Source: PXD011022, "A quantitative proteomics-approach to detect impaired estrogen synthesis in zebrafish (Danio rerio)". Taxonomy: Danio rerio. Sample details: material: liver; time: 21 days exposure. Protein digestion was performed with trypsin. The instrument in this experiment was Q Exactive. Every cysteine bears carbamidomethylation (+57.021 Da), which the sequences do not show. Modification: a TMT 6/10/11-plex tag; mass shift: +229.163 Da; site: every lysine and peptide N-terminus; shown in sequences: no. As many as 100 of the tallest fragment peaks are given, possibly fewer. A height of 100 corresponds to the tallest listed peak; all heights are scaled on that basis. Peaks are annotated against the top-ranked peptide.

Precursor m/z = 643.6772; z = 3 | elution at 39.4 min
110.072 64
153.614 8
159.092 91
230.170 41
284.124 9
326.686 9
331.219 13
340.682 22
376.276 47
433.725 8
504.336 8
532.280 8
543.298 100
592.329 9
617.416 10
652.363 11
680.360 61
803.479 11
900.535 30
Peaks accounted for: 376.276 is y1+ +K, 504.336 is y2+ +Q, 617.416 is y3+ +L, 803.479 is y5+ +AD, 900.535 is y6+ +P, 331.219 is b1+ +T, 543.298 is b3+ +PD, 680.360 is b4+ +H, 340.682 is b4++, 433.725 is b5++ +W, 652.363 is a4+, 284.124 is int(PAD), 110.072 is Imm-H, 159.092 is Imm-W, 230.170 is tag ion
Candidates, best first: {"TPDHWYPADLQK": "99%"}
Modified residues: only the fixed ones | Calculated monoisotopic mass: 1928.0198 Da | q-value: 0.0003 | Taxon: Danio rerio | Measured neutral mass: 1928.010 Da | Cleavage: one end was not made by the enzyme